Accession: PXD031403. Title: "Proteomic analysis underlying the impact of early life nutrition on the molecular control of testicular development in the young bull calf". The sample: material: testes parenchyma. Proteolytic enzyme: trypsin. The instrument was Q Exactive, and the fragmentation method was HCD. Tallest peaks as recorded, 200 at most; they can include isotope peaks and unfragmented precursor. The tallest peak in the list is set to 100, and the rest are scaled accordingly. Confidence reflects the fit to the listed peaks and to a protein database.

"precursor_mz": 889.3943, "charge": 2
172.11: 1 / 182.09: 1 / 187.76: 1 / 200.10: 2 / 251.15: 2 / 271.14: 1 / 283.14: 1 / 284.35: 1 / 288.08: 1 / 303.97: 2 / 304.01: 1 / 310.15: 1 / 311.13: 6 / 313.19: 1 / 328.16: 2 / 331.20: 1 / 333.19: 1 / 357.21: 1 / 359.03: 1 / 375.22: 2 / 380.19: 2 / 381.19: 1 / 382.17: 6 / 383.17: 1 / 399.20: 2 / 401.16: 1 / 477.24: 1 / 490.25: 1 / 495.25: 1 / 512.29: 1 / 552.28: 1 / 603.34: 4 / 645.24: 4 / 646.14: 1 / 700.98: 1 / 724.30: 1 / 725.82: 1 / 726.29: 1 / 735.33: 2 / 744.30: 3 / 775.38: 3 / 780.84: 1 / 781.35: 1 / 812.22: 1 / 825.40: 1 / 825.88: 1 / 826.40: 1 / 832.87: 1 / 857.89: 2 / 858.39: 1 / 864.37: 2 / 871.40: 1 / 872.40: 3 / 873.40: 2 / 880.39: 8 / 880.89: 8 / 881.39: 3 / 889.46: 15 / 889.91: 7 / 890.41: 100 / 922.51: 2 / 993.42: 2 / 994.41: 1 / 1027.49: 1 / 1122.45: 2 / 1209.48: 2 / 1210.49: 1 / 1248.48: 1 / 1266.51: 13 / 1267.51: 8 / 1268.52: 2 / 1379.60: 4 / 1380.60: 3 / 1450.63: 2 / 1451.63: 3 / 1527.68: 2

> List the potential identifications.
{"QAQALGSEEEEESGSAR": "firm, 99%"}

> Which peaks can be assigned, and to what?
172.11 -> a2+; 182.09 -> b2-H2O+; 200.10 -> b2+; 271.14 -> AQA internal; 310.15 -> b3-H2O+; 311.13 -> b3-NH3+; 313.19 -> QAL internal; 328.16 -> b3+; 333.19 -> y3+; 381.19 -> b4-H2O+; 382.17 -> b4-NH3+; 383.17 -> b4-NH3+ iso1; 399.20 -> b4+; 477.24 -> y5+; 495.25 -> b5-NH3+; 512.29 -> b5+; 552.28 -> b6-NH3+; 725.82 -> y14++; 735.33 -> y7+; 780.84 -> y15-H2O++; 781.35 -> y15-NH3++; 864.37 -> y8+; 880.39 -> precursor-H2O++; 880.89 -> precursor-H2O++ iso1; 881.39 -> precursor-H2O++ iso2; 993.42 -> y9+; 1122.45 -> y10+; 1209.48 -> y11+; 1210.49 -> y11+ iso1; 1248.48 -> y12-H2O+; 1266.51 -> y12+; 1267.51 -> y12+ iso1; 1268.52 -> y12+ iso2; 1379.60 -> y13+; 1380.60 -> y13+ iso1; 1450.63 -> y14+; 1451.63 -> y14+ iso1

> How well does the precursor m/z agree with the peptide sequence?
The m/z should be 889.3954 in theory, so the error is -1.2 ppm.

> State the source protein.
DnaJ homolog subfamily C member 17 (DNAJC17, Q2KI83), residues 106 to 122.